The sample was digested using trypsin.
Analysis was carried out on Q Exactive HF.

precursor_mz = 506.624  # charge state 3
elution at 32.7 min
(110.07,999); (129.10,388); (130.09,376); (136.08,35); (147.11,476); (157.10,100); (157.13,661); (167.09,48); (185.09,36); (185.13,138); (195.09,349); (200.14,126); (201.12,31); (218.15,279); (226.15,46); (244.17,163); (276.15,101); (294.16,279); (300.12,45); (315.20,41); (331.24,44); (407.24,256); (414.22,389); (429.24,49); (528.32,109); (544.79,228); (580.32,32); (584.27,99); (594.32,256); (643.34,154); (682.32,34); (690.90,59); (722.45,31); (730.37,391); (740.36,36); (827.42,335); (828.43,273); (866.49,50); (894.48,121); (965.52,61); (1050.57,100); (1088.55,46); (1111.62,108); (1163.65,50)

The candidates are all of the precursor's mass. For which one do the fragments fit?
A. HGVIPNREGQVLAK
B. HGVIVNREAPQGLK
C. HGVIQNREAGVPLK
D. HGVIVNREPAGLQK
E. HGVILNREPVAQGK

Chosen: A (HGVIPNREGQVLAK).

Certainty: 0.99
Annotation:
  110.07 imm H
  129.10 y1-H2O
  130.09 y1-NH3
  147.11 y1
  157.10 int(GV)
  167.09 a2
  195.09 b2
  200.14 y2-H2O
  201.12 y2-NH3
  218.15 y2
  276.15 b3-H2O
  294.16 b3
  331.24 y3
  407.24 b4
  544.79 b10²⁺
  594.32 b11²⁺
  690.90 y13²⁺
  1088.55 b10
  1111.62 y10
Apparently also in the isolation window: ALPSDVNAPK/2 at m/z 506.28, with b2 185.13, y2 244.17, y3 315.20, y4 429.24, y5 528.32, y6 643.34, y7 730.37